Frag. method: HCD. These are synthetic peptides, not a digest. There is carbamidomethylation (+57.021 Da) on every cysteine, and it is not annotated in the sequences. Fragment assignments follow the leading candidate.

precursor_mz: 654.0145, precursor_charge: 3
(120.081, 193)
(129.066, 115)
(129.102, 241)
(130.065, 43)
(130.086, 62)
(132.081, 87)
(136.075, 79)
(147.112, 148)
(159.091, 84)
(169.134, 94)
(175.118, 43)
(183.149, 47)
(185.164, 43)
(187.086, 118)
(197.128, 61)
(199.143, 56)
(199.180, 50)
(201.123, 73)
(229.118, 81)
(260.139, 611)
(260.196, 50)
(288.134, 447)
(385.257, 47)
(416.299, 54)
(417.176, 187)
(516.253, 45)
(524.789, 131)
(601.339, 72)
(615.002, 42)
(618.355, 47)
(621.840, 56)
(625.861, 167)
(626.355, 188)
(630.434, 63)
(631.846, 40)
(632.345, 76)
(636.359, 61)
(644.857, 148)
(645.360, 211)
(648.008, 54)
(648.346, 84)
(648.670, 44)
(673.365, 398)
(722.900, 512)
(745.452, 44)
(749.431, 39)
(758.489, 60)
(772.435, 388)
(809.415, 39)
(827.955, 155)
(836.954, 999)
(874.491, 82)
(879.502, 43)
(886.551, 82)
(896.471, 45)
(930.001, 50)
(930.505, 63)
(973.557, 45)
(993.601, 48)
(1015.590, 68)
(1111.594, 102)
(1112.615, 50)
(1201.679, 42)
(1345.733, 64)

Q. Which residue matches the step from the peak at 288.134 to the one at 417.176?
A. For a gap of 129.042, the match is glutamate (E), with residue mass 129.043.

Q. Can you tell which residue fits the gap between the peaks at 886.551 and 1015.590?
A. A gap of 129.039 fits glutamate (E), residue mass 129.043.

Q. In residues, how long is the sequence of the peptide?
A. 16 residues in total.

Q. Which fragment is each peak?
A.
129.102  y1-18
130.086  y1-17
147.112  y1
159.091  imm(W)
199.143  VV internal
201.123  EV-28 internal
229.118  EV internal
260.139  a2
260.196  y2
288.134  b2
416.299  y3
417.176  b3
516.253  b4
601.339  y9^2
630.434  y5
644.857  y10^2
645.360  y10^2+i
648.008  precursor-18^3
648.346  precursor-17^3
673.365  y11^2
722.900  y12^2
758.489  y6
772.435  y13^2
827.955  y14-18^2
836.954  y14^2
886.551  y7
930.001  y15^2
930.505  y15^2+i
1015.590  y8
1201.679  y9
1345.733  y11

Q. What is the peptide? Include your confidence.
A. TWEVVGSWEQQTLRLK (almost certain)

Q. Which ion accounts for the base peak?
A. m/z 836.954 is due to y14^2, that is, the last 14 residues (EVVGSWEQQTLRLK), charge 2+.

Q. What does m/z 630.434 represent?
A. The ion y5 accounts for m/z 630.434: the last 5 residues (TLRLK), charge 1+.

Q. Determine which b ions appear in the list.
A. b2, b3 and b4.